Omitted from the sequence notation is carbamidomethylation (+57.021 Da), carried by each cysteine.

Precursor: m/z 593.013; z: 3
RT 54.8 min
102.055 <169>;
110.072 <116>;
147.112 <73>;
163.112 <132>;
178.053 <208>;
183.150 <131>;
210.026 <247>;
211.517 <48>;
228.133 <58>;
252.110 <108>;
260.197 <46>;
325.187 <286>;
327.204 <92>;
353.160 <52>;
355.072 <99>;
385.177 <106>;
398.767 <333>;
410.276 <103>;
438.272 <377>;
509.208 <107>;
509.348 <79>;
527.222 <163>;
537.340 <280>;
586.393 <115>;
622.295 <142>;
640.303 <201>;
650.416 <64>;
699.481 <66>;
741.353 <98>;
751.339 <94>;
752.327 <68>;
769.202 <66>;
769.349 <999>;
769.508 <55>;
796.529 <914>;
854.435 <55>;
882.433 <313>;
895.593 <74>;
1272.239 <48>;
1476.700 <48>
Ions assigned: 147.112 y1, 260.197 y2, 586.393 y5, 699.481 y6, 796.529 y7, 398.767 y7^2+, 895.593 y8, 252.110 b2, 353.160 b3, 527.222 b5, 640.303 b6, 769.349 b7, 385.177 b7^2+, 882.433 b8, 509.208 b5-H2O, 622.295 b6-H2O, 751.339 b7-H2O, 752.327 b7-NH3, 741.353 a7, 854.435 a8, 228.133 IN internal, 325.187 PIN internal, 327.204 NLV internal, 438.272 PINL internal, 537.340 PINLV internal, 102.055 imm. E, 110.072 imm. H
Rank 1: HNTSSIEIVPINLVLK [99%]
Modified residues: none; Formula: C80H137N21O24; Calculated mass: 1776.0145 Da; Matched intensity: 81%; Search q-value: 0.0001; Measured neutral mass: 1776.017 Da; Order not shown by the fragments: H1-N2, N12-V14

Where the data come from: Protease: trypsin. These are HCD spectra acquired on Q Exactive.